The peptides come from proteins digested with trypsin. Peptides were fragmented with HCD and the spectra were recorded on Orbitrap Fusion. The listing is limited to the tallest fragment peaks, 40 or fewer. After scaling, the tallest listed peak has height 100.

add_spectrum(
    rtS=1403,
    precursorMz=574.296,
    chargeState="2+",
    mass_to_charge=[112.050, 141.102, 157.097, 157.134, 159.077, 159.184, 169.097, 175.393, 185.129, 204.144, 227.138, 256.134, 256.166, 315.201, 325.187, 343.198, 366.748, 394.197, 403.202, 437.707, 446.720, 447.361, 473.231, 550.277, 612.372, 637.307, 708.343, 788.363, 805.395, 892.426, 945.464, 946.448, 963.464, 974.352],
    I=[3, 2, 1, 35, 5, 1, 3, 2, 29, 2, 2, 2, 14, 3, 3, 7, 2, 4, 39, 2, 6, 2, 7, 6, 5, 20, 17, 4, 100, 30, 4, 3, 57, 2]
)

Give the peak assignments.
y3 (403.202) | y4 (550.277) | y5 (637.307) | y6 (708.343) | y7 (805.395) | y8 (892.426) | y8++ (446.720) | y9 (963.464) | b2 (185.129) | b3 (256.166) | b4 (343.198) | y7-NH3 (788.363) | y7-H2O++ (394.197) | y9-H2O (945.464) | y9-NH3 (946.448) | y9-H2O++ (473.231) | b4-H2O (325.187) | a2 (157.134) | a4 (315.201) | int(PA-CO) (141.102) | int(AS) (159.077) | int(PA) (169.097)

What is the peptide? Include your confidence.
AIASPASFNNR - secure